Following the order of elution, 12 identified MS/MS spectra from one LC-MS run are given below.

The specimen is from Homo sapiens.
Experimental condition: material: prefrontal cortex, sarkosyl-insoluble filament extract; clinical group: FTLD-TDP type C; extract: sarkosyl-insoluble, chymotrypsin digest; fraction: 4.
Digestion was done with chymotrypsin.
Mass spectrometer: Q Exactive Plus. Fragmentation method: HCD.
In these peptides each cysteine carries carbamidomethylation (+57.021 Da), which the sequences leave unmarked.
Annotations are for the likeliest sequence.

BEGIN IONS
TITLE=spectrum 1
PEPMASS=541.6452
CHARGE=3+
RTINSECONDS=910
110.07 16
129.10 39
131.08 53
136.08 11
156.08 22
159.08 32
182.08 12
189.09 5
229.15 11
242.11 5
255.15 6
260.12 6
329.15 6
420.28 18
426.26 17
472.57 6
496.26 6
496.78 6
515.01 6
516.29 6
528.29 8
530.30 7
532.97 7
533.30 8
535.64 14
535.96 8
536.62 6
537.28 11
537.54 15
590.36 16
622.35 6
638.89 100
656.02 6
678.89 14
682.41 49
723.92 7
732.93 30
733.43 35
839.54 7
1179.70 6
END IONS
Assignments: 131.08 (a2), 159.08 (b2), 189.09 (internal TS), 229.15 (y2), 242.11 (b3-H2O), 260.12 (b3), 329.15 (b4-H2O), 420.28 (y7(2+)), 535.64 (prec-H2O(3+)), 535.96 (prec-NH3(3+)), 590.36 (y10(2+)), 638.89 (y11(2+)), 682.41 (y12(2+)), 723.92 (y13-H2O(2+)), 732.93 (y13(2+)), 733.43 (y13(2+) iso1), 839.54 (y7)
Sequences that fit:
#1 SATSPPKDKKRPTPL (prob. 90%)
PTMs: none
Precursor neutral mass: 1621.914 Da
Residues whose order the peaks leave open: S1-A2, P6-D8, K9-T13, P14-L15

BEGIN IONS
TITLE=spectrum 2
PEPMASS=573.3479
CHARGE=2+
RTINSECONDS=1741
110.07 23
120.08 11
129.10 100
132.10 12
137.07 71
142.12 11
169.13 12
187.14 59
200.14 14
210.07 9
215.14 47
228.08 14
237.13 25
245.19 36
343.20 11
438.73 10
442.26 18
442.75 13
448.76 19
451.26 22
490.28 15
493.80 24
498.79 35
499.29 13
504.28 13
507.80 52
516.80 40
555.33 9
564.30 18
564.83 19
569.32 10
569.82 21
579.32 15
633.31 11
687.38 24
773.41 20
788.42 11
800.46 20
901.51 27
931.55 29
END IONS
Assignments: 132.10 (y1), 187.14 (a2), 215.14 (b2), 245.19 (y2), 442.26 (b8-H2O(2+)), 442.75 (b8-NH3(2+)), 451.26 (b8(2+)), 498.79 (b9-H2O(2+)), 499.29 (b9-NH3(2+)), 507.80 (b9(2+)), 516.80 (y9(2+)), 773.41 (b7), 901.51 (b8), 931.55 (y8)
Sequences that fit:
#1 LTNSKQTKLL (prob. 99%)
PTMs: none
Precursor neutral mass: 1144.681 Da
Residues whose order the peaks leave open: N3-T7

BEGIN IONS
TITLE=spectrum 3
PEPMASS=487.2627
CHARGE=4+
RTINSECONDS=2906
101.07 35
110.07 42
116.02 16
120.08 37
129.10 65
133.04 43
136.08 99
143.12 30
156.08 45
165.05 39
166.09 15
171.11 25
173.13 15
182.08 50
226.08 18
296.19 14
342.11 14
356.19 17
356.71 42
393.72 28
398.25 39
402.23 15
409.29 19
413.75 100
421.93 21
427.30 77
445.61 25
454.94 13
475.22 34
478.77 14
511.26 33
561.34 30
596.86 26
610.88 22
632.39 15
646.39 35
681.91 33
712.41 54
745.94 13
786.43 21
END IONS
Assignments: 101.07 (immonium Q), 133.04 (immonium C(cam)), 136.08 (immonium Y), 182.08 (y1), 342.11 (y2), 356.71 (b6(2+)), 454.94 (b13(3+)), 561.34 (b10(2+)), 610.88 (b11(2+)), 646.39 (b12(2+)), 681.91 (b13(2+)), 712.41 (b6), 745.94 (b14(2+))
Sequences that fit:
#1 ARQKLDPKIAVAAQNCY (prob. 99%)
PTMs: only the fixed ones
Precursor neutral mass: 1945.022 Da
Residues whose order the peaks leave open: A1-D6, P7-A10

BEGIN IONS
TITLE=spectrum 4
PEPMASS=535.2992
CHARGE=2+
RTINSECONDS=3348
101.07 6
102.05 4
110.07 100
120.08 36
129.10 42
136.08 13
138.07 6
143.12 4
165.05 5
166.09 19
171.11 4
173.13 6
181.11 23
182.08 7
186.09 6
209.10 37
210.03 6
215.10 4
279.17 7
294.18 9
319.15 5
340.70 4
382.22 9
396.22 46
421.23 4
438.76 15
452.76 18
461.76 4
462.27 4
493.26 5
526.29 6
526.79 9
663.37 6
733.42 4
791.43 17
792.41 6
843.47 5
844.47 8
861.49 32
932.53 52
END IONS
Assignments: 101.07 (immonium Q), 110.07 (immonium H), 120.08 (immonium F), 143.12 (internal IG-CO), 166.09 (y1), 171.11 (internal IG), 181.11 (a2), 186.09 (internal GQ), 209.10 (b2), 279.17 (y2), 319.15 (b3-H2O), 396.22 (b7(2+)), 452.76 (b8(2+)), 493.26 (b4), 526.29 (prec-H2O(2+)), 526.79 (prec-NH3(2+)), 663.37 (b6), 791.43 (b7), 844.47 (y7-NH3), 861.49 (y7), 932.53 (y8)
Sequences that fit:
#1 HAQRIGQLF (prob. 99%)
PTMs: none
Precursor neutral mass: 1068.584 Da
Residues whose order the peaks leave open: Q3-R4, I5-G6

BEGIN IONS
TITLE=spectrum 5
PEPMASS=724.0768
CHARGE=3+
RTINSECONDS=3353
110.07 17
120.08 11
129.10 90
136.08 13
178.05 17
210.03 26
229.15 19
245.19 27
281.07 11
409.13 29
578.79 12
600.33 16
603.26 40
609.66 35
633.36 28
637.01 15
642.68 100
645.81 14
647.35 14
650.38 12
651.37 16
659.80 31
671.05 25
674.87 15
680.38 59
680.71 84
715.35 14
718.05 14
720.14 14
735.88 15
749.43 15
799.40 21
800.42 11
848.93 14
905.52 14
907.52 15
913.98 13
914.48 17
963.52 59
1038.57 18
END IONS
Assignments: 245.19 (y2), 578.79 (b10(2+)), 735.88 (b13(2+)), 799.40 (b7), 848.93 (b15-NH3(2+)), 913.98 (b16(2+)), 914.48 (b16(2+) iso1), 963.52 (b17(2+))
Sequences that fit:
#1 RQKAEADKNDKSVKDLVIL (prob. 90%)
PTMs: none
Precursor neutral mass: 2169.209 Da
Residues whose order the peaks leave open: R1-D7, K8-D10, K11-V13, K14-L16

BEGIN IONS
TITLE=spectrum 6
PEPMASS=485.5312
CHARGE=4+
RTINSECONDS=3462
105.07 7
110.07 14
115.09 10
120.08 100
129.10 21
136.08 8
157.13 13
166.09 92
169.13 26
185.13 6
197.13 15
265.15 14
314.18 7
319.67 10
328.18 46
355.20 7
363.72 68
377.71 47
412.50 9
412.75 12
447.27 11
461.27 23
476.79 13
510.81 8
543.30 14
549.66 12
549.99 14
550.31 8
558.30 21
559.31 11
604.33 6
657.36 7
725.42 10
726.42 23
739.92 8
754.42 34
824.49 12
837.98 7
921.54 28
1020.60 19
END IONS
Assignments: 120.08 (immonium F), 166.09 (y1), 169.13 (internal PV-CO), 197.13 (internal PV), 265.15 (y2), 319.67 (b6-NH3(2+)), 328.18 (b6(2+)), 355.20 (internal PEK), 377.71 (b7(2+)), 461.27 (y4), 558.30 (b5), 604.33 (y16(3+)), 725.42 (internal PEKKLE), 726.42 (a7), 739.92 (b13(2+)), 754.42 (b7), 837.98 (b15(2+))
Sequences that fit:
#1 KRGSEPVPEKKLEPVVF (prob. 90%)
PTMs: none
Precursor neutral mass: 1938.096 Da
Residues whose order the peaks leave open: R2-E5, P8-E13, P14-V15

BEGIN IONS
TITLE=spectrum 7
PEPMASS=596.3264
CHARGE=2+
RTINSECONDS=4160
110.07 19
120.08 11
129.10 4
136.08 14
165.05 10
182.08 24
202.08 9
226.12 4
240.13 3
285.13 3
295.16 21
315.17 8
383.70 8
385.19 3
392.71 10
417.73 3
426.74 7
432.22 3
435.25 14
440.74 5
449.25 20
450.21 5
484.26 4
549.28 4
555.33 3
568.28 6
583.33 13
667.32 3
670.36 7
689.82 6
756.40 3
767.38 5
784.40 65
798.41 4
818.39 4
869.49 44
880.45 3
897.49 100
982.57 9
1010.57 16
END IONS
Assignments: 136.08 (immonium Y), 182.08 (y1), 202.08 (internal SN), 295.16 (y2), 315.17 (internal SNL), 383.70 (b7-H2O(2+)), 385.19 (b3), 392.71 (b7(2+)), 440.74 (b8-NH3(2+)), 449.25 (b8(2+)), 484.26 (b4), 555.33 (a5), 583.33 (b5), 670.36 (b6), 756.40 (a7), 767.38 (b7-NH3), 784.40 (b7), 869.49 (a8), 897.49 (b8), 982.57 (a9), 1010.57 (b9)
Sequences that fit:
#1 NNRVVSNLLY (prob. 99%)
PTMs: none
Precursor neutral mass: 1190.638 Da
Residues whose order the peaks leave open: N1-R3

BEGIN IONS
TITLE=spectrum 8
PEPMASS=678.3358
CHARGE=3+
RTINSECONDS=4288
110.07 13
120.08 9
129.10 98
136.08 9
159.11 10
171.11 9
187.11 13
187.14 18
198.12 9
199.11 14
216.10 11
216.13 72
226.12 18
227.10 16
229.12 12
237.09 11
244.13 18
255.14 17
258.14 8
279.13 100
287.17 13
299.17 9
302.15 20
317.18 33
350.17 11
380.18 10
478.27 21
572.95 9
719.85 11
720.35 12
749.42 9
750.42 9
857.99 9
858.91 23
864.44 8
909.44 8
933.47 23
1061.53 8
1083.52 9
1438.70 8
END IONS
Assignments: 110.07 (immonium H), 120.08 (immonium F), 136.08 (immonium Y), 198.12 (b2-H2O), 199.11 (b2-NH3), 216.13 (b2), 227.10 (internal PE), 229.12 (internal LD), 244.13 (internal DK), 279.13 (y2), 299.17 (b3-H2O), 317.18 (b3), 380.18 (y3), 572.95 (y14(3+)), 858.91 (y14(2+)), 909.44 (y15(2+))
Sequences that fit:
#1 SKTPELNLDQFHDKTPY (prob. 90%)
PTMs: none
Precursor neutral mass: 2031.986 Da
Residues whose order the peaks leave open: S1-K2, P4-K14, P16-Y17

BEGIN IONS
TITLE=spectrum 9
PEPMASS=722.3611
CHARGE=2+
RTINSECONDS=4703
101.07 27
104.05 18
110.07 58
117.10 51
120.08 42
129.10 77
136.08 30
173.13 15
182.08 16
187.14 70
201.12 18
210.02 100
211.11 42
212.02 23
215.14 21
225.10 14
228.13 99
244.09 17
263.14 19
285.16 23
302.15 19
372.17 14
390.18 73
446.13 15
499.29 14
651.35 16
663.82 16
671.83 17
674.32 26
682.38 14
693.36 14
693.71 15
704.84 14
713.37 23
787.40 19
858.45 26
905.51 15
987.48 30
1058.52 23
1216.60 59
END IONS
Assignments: 101.07 (immonium Q), 110.07 (immonium H), 120.08 (immonium F), 211.11 (b2-NH3), 225.10 (internal HS), 228.13 (b2), 285.16 (b3), 372.17 (y3-H2O), 390.18 (y3), 663.82 (y13-H2O(2+)), 674.32 (y6), 713.37 (prec-H2O(2+)), 787.40 (y7), 858.45 (y8), 987.48 (y9), 1058.52 (y10), 1216.60 (y12)
Sequences that fit:
#1 VQGTAEALNAVHSF (prob. 99%)
PTMs: none
Precursor neutral mass: 1442.708 Da
Residues whose order the peaks leave open: V1-Q2, N9-V11, H12-F14

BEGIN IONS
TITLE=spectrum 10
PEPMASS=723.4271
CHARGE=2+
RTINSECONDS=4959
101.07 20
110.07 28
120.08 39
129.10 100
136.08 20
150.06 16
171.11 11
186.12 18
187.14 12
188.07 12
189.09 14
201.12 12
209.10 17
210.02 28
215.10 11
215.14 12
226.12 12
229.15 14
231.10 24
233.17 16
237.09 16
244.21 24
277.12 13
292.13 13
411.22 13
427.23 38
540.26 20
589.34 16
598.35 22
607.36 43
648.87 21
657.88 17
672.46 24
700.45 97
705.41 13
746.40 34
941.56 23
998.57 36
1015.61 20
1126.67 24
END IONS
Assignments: 120.08 (immonium F), 215.14 (y2-H2O), 233.17 (a2), 427.23 (internal PGSGK), 598.35 (b12-H2O(2+)), 607.36 (b12(2+)), 648.87 (b13-H2O(2+)), 657.88 (b13(2+)), 672.46 (a6), 700.45 (b6), 746.40 (y8), 941.56 (b9), 998.57 (b10), 1126.67 (b11)
Sequences that fit:
#1 FILRGLPGSGKSTL (prob. 90%)
PTMs: none
Precursor neutral mass: 1444.840 Da
Residues whose order the peaks leave open: F1-L6, P7-S9

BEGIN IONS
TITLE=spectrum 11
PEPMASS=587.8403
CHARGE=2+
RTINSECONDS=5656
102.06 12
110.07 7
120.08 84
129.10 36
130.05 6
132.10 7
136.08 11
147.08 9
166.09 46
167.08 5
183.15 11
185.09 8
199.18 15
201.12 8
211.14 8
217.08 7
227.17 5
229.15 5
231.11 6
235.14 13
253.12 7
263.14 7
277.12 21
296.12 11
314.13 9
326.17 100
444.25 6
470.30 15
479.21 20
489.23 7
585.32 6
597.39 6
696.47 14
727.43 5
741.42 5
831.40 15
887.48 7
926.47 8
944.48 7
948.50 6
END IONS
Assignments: 102.06 (immonium E), 120.08 (immonium F), 166.09 (y1), 199.18 (a2), 227.17 (b2), 277.12 (y2-H2O), 296.12 (internal PSE-H2O), 314.13 (internal PSE), 326.17 (internal EVP), 470.30 (internal KLEV), 479.21 (y4), 597.39 (b5), 696.47 (b6), 948.50 (y8)
Sequences that fit:
#1 LIKLEVPSEF (prob. 90%)
PTMs: none
Precursor neutral mass: 1173.666 Da
Residues whose order the peaks leave open: K3-E5, P7-E9

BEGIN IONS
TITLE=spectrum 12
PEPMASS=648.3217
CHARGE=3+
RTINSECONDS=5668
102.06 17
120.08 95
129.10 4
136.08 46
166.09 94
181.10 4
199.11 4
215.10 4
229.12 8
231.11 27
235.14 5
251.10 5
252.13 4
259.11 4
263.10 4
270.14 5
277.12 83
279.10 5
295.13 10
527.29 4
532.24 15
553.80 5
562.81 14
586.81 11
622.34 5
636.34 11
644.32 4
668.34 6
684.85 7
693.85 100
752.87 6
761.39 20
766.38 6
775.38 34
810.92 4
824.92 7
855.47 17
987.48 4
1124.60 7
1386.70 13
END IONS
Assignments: 102.06 (immonium E), 120.08 (immonium F), 136.08 (immonium Y), 166.09 (y1), 181.10 (internal PT-H2O), 199.11 (internal PT), 215.10 (b2), 229.12 (internal VE), 251.10 (internal DY-CO), 252.13 (internal PTA-H2O), 263.10 (internal FD), 270.14 (internal PTA), 277.12 (y2-H2O), 279.10 (internal DY), 295.13 (y2), 527.29 (b10(2+)), 532.24 (internal PTAFD), 553.80 (b11-H2O(2+)), 562.81 (b11(2+)), 636.34 (b12(2+)), 684.85 (b13-H2O(2+)), 693.85 (b13(2+)), 766.38 (b14-H2O(2+)), 775.38 (b14(2+)), 824.92 (b15(2+)), 855.47 (b8), 1124.60 (b11), 1386.70 (b13)
Sequences that fit:
#1 VDGKGRELPTAFDYVEF (prob. 99%)
PTMs: none
Precursor neutral mass: 1941.943 Da
Residues whose order the peaks leave open: V1-D2, G3-L8, P9-T10